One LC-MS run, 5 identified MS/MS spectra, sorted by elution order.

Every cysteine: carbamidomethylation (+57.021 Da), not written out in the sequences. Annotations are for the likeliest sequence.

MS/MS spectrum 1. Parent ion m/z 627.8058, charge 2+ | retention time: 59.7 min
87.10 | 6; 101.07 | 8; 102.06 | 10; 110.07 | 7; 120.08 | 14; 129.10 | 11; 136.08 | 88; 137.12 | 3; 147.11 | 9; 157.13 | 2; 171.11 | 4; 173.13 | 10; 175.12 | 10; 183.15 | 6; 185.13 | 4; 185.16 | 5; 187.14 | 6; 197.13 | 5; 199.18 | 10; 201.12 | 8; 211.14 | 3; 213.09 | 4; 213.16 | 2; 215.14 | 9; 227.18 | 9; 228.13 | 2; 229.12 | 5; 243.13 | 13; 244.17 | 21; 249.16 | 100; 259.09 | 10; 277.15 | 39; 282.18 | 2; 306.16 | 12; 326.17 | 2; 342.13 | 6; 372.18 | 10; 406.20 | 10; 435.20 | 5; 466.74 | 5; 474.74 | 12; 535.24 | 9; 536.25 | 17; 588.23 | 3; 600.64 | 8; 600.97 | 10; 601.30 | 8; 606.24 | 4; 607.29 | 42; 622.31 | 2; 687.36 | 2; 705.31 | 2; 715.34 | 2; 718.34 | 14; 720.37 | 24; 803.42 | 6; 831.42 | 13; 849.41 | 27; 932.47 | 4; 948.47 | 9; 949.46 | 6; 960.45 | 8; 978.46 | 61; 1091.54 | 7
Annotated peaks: 175.12 [y1]; 306.16 [y2]; 435.20 [y3]; 536.25 [y4]; 607.29 [y5]; 720.37 [y6]; 849.41 [y7]; 978.46 [y8]; 1091.54 [y9]; 277.15 [b2]; 406.20 [b3]; 535.24 [b4]; 960.45 [y8-H2O]; 249.16 [a2]; 157.13 [int IA-CO]; 185.13 [int IA]; 215.14 [int LE-CO]; 243.13 [int LE]; 259.09 [int EE]; 372.18 [int LEE]; 102.06 [imm E]; 136.08 [imm Y]
Likeliest peptide: YLEEIATQ(+0.98)MR (prob. 0.99)
Precursor mass error: +0.7 ppm
Explained intensity: 65%
Bonds covered: 9 of 9
Order not shown by the fragments: none

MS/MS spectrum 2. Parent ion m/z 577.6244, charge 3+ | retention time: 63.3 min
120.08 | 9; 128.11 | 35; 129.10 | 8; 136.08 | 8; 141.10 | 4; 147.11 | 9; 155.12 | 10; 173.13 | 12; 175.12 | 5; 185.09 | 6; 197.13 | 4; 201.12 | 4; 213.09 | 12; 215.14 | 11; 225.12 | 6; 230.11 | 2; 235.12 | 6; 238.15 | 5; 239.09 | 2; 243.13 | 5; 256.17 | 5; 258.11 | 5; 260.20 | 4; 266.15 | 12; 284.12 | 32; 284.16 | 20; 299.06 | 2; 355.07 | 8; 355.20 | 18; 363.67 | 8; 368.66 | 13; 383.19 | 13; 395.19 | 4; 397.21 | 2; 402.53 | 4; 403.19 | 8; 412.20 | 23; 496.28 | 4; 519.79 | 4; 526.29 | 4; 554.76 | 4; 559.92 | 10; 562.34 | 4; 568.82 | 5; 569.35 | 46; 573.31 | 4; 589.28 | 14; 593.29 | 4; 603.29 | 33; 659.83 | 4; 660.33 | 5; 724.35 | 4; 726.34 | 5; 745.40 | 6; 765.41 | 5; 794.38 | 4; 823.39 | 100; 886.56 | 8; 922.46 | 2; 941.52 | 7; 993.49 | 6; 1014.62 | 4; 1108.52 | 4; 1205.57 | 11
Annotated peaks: 175.12 [y1]; 589.28 [y5]; 726.34 [y6]; 363.67 [y6++]; 823.39 [y7]; 412.20 [y7++]; 922.46 [y8]; 993.49 [y9]; 1108.52 [y10]; 554.76 [y10++]; 1205.57 [y11]; 603.29 [y11++]; 659.83 [y12++]; 724.35 [y13++]; 284.16 [b2]; 526.29 [b4]; 403.19 [y7-H2O++]; 266.15 [b2-H2O]; 395.19 [b3-H2O]; 128.11 [a1]; 256.17 [a2]; 185.09 [int PD-CO]; 197.13 [int VP]; 213.09 [int PD]; 215.14 [int EL-CO]; 225.12 [int EL-H2O]; 230.11 [int QE-CO]; 235.12 [int PH]; 243.13 [int EL]; 258.11 [int QE]; 284.12 [int PDA]; 383.19 [int PDAV]; 397.21 [int LPDA]; 660.33 [y12++ isotope]
Likeliest peptide: (+42.01)-LQELPDAVPHGEMPR (prob. 0.99)
Precursor mass error: +3.2 ppm
Explained intensity: 64%
Bonds covered: 10 of 14
Order not shown by the fragments: L1-Q2, G11-P14

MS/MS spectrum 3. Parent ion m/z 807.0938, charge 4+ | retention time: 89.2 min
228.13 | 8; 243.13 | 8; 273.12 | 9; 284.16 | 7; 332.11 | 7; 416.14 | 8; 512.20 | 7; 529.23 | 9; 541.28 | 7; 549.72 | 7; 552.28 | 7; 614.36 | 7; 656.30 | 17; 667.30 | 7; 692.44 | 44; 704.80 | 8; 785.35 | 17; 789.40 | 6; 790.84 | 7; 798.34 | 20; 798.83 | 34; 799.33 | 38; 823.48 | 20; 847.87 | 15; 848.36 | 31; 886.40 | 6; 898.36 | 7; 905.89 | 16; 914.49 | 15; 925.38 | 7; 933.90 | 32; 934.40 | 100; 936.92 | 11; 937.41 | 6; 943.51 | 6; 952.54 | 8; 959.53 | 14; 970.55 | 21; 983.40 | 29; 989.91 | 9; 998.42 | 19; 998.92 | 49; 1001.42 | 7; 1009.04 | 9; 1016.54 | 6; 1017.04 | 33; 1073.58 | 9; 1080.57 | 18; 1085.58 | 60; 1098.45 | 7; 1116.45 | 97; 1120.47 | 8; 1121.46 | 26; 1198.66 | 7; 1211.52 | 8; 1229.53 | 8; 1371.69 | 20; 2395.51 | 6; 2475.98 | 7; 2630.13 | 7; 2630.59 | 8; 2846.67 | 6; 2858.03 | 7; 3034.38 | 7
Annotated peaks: 552.28 [y4]; 667.30 [y5]; 1121.46 [y9]; 704.80 [y11++]; 798.83 [y13++]; 848.36 [y14++]; 905.89 [y15++]; 934.40 [y16++]; 998.92 [y17++]; 284.16 [b3]; 541.28 [b5]; 656.30 [b6]; 785.35 [b7]; 886.40 [b8]; 1001.42 [b9]; 1116.45 [b10]; 1229.53 [b11]; 925.38 [y16-H2O++]; 989.91 [y17-H2O++]; 983.40 [b9-H2O]; 1098.45 [b10-H2O]; 1211.52 [b11-H2O]; 243.13 [int LE]; 332.11 [int TDD]; 799.33 [y13++ isotope]
Likeliest peptide: PVSWADETDDLEGDVSTTWHSN(+0.98)DDDVYR (prob. 0.95)
Precursor mass error: +4.0 ppm
Explained intensity: 52%
Bonds covered: 16 of 27
Order not shown by the fragments: P1-S3, W4-A5, S16-T17, T18-W19, H20-D23, D25-R28

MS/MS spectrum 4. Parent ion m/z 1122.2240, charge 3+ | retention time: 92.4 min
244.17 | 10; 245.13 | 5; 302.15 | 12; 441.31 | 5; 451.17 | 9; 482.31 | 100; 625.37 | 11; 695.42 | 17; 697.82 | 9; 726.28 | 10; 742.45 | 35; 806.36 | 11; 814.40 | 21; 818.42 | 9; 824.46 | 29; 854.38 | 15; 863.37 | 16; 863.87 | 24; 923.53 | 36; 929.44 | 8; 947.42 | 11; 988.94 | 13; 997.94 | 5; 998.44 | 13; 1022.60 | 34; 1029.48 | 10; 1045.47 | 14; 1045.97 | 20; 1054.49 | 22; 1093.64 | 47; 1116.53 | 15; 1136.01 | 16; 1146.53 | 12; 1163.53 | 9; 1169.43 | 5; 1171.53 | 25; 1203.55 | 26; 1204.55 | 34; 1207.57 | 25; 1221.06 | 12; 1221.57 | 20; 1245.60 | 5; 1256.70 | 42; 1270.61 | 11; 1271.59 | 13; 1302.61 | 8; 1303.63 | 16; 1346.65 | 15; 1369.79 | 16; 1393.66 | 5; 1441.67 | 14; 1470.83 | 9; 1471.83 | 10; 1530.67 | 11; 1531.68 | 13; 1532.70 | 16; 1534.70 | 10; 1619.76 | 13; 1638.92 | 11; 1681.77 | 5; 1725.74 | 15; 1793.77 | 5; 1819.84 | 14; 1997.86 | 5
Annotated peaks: 482.31 [y4]; 695.42 [y6]; 824.46 [y7]; 923.53 [y8]; 1022.60 [y9]; 1093.64 [y10]; 1256.70 [y11]; 1369.79 [y12]; 1470.83 [y13]; 1638.92 [y15]; 726.28 [b6]; 854.38 [b7]; 697.82 [b12++]; 1725.74 [b15]; 863.37 [b15++]; 947.42 [b17++]; 997.94 [b18++]; 1054.49 [b19++]; 1136.01 [b20++]; 1171.53 [b21++]; 1221.06 [b22++]; 1270.61 [b23++]; 1441.67 [b26++]; 988.94 [b18-H2O++]; 1045.47 [b19-H2O++]; 1045.97 [b19-NH3++]; 863.87 [b15++ isotope]; 998.44 [b18++ isotope]; 1221.57 [b22++ isotope]; 1471.83 [y13 isotope]
Likeliest peptide: WEDSAHKPQSLDTDDPATLYAVVENVPPLR via the M+1 peak (prob. 0.90)
Explained intensity: 60%
Bonds covered: 13 of 29
Order not shown by the fragments: W1-H6, P8-D12, T13-D15, P16-A17, N25-V26, P27-R30

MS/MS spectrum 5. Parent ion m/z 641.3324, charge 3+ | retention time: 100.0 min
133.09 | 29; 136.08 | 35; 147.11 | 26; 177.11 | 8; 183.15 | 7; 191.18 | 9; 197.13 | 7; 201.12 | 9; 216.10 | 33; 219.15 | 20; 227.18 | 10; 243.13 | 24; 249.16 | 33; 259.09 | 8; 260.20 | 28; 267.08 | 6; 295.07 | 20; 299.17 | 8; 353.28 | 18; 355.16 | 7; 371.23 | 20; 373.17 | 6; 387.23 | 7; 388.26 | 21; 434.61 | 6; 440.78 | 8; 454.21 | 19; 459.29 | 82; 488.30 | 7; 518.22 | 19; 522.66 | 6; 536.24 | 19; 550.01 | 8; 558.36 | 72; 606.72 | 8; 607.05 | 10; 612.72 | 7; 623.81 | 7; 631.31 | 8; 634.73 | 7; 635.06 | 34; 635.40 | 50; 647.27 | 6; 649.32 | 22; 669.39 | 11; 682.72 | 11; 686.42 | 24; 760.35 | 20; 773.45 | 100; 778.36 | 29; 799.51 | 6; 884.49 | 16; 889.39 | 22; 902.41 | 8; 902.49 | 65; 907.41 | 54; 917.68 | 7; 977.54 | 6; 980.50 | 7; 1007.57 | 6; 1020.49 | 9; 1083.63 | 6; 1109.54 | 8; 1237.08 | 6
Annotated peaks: 147.11 [y1]; 260.20 [y2]; 388.26 [y3]; 459.29 [y4]; 558.36 [y5]; 686.42 [y6]; 773.45 [y7]; 387.23 [y7++]; 902.49 [y8]; 373.17 [b3]; 536.24 [b4]; 649.32 [b5]; 778.36 [b6]; 907.41 [b7]; 454.21 [b7++]; 1020.49 [b8]; 371.23 [y3-NH3]; 669.39 [y6-NH3]; 884.49 [y8-H2O]; 355.16 [b3-H2O]; 518.22 [b4-H2O]; 631.31 [b5-H2O]; 760.35 [b6-H2O]; 889.39 [b7-H2O]; 216.10 [int SQ]; 243.13 [int IE]; 259.09 [int EE]; 299.17 [int QVA]; 136.08 [imm Y]
Likeliest peptide: (+42.01)-SDKYIEELESQVAQLK (prob. 0.99)
Precursor mass error: +3.8 ppm
Explained intensity: 66%
Bonds covered: 13 of 15
Order not shown by the fragments: S1-K3

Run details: The sample is from Homo sapiens. Sample details: strain: A549; material: cells; treatment: TNF-alpha; extract: FLAG-TNF receptor complex pull-down, in-gel digestion; method: SILAC labelling; fraction: 4. Digestion protease: trypsin. Dissociation method: HCD.